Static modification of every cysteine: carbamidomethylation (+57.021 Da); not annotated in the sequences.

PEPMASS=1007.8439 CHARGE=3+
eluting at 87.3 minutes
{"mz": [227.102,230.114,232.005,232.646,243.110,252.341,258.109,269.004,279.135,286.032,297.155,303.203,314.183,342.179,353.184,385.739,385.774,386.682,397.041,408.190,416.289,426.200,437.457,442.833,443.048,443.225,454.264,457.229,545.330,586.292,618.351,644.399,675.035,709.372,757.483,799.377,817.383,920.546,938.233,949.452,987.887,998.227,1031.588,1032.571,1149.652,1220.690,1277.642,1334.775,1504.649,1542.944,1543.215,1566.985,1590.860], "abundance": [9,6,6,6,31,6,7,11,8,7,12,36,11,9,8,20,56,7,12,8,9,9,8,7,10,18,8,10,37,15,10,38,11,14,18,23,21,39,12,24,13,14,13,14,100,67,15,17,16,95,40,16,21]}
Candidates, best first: {"GANVTCTIASDNVQGAELATQYLVELVGK": "90%"}
Elemental formula: C129H213N35O46S
Precursor error: -0.9 ppm
Share of listed intensity explained: 47%
Bonds covered: 12 of 28
Peptide ends: one end was not made by the enzyme
Annotated peaks:
int. TQ 230.114
b3 243.110
int. GAE 258.109
y3 303.203
a4 314.183
b4 342.179
y4 416.289
b5-NH3 426.200
b5 443.225
y5 545.330
y6 644.399
y7 757.483
b8-H2O 799.377
b8 817.383
y8 920.546
y9-NH3 1031.588
y10 1149.652
y11 1220.690

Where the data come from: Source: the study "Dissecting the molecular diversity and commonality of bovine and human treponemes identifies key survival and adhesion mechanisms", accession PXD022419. Sample conditions: organism: Treponema phagedenis; material: cell pellet. Digested with trypsin. The data come from Q Exactive.